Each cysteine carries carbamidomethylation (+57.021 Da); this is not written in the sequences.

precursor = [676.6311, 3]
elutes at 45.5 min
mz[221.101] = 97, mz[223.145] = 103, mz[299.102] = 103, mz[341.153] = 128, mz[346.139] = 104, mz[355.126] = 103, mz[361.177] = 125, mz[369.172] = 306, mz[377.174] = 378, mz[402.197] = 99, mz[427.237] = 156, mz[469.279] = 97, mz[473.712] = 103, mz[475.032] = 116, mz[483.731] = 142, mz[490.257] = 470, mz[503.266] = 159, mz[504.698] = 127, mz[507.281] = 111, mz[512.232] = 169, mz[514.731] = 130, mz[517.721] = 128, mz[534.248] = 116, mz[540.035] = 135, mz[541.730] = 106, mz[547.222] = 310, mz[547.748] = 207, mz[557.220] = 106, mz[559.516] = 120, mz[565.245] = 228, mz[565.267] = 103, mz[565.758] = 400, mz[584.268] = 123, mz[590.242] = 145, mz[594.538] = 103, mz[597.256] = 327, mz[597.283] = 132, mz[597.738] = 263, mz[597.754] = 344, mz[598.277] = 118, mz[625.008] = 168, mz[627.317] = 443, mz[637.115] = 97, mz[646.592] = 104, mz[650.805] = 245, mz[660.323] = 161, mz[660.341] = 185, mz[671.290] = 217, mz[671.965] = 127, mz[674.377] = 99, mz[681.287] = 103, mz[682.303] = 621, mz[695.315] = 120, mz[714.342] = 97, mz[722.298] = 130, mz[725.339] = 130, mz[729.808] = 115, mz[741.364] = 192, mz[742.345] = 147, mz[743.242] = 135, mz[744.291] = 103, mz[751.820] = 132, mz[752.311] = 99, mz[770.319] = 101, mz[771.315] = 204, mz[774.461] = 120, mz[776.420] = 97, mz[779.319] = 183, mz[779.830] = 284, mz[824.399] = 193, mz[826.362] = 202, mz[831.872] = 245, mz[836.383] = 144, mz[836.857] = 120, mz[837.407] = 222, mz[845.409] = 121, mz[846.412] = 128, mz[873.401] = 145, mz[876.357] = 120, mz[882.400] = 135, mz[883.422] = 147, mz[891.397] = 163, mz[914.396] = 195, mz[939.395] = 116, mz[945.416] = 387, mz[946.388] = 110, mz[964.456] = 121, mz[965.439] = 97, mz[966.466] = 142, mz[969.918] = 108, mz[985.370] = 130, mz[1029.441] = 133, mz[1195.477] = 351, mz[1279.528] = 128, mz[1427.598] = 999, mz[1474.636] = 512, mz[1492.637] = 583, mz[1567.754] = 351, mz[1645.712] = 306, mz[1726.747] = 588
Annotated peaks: {"y3": 377.17, "y4": 490.26, "y5": 627.32, "y6": 741.36, "y8": 945.42, "y10^2": 597.26, "y12": 1427.60, "y15": 1726.75, "y16^2": 914.40, "b15^2": 826.36, "y7-64": 824.40, "y13-64": 1492.64, "y13-17^2": 770.32, "y16-64^2": 882.40, "y17-18^2": 969.92, "y10^2 isotope": 597.75}
Best match: AETGLESFTM[Oxidation]GM[Oxidation]NHLSDR (confidence 99%)
Mods: oxidation on M10 and oxidation on M12
Monoisotopic mass: 2026.8724 Da
Precursor mass error: -0.5 ppm
Backbone bonds with an ion: 9 of 17
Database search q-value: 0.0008
Measured neutral mass: 2026.871 Da
Order not shown by the fragments: A1-E2, G4-E6, S7-F8, T9-M10, G11-M12, S16-R18

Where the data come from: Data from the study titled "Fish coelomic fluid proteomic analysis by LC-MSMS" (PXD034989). Protease used: trypsin. Acquisition instrument: timsTOF Pro.